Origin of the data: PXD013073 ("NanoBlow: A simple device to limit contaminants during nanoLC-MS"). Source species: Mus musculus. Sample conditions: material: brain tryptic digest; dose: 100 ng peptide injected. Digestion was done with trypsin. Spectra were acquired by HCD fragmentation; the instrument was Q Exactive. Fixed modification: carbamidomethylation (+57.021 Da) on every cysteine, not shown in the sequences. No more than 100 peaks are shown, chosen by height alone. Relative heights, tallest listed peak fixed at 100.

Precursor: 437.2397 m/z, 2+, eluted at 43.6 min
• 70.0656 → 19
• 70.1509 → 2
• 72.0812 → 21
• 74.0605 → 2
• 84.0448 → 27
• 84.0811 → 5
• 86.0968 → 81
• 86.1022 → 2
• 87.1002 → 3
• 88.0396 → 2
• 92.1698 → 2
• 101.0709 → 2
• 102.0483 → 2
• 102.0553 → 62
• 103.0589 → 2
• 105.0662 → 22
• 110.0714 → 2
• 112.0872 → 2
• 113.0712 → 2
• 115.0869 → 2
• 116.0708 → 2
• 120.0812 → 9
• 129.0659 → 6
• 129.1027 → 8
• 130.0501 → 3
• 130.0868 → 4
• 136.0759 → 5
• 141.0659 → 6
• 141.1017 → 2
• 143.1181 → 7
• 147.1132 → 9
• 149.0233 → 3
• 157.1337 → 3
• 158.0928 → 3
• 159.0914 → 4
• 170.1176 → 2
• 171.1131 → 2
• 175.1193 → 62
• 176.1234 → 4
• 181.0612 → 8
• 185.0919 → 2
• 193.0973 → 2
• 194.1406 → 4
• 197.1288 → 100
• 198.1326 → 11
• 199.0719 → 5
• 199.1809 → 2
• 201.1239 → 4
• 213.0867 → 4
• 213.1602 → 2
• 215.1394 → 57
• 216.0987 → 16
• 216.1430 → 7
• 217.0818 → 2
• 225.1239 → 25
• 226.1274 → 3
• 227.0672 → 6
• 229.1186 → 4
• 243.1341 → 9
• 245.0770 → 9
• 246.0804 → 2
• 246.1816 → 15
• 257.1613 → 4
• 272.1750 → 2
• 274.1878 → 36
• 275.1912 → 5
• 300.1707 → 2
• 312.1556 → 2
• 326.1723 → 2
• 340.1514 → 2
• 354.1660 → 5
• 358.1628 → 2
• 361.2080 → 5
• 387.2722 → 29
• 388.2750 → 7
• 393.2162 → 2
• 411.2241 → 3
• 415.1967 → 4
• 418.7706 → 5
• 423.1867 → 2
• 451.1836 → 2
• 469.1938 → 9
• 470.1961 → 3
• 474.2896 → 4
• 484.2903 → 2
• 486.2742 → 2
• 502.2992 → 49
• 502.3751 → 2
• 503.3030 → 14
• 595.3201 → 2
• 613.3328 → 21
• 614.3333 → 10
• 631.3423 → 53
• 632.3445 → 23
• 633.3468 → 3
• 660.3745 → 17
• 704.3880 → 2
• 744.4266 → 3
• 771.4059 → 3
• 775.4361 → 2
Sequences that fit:
#1 ELEDLVR: 0.99
Calculated mass: 872.4603 Da | Explained intensity: 65% | Measured neutral mass: 872.465 Da
Peak annotations:
  72.08 imm. V
  84.04 imm. E-H2O
  86.10 imm. L/I
  87.10 imm. L/I isotope
  88.04 imm. D
  102.06 a_1
  103.06 a_1 isotope
  112.09 imm. R-NH3
  158.09 y_1-NH3
  175.12 y_1
  176.12 y_1 isotope
  201.12 internal DL-CO
  213.16 internal LV
  215.14 a_2
  216.14 a_2 isotope
  217.08 internal ED-CO
  225.12 b_2-H2O
  226.13 b_2-H2O isotope
  227.07 internal ED-H2O
  229.12 internal DL
  243.13 b_2
  245.08 internal ED
  246.08 internal ED isotope
  257.16 y_2-NH3
  274.19 y_2
  275.19 y_2 isotope
  340.15 internal LED-H2O
  354.17 b_3-H2O
  358.16 internal LED
  387.27 y_3
  388.28 y_3 isotope
  469.19 b_4-H2O
  470.20 b_4-H2O isotope
  484.29 y_4-H2O
  502.30 y_4
  503.30 y_4 isotope
  613.33 y_5-H2O
  614.33 y_5-H2O isotope
  631.34 y_5
  632.34 y_5 isotope
  633.35 y_5 2nd isotope
  744.43 y_6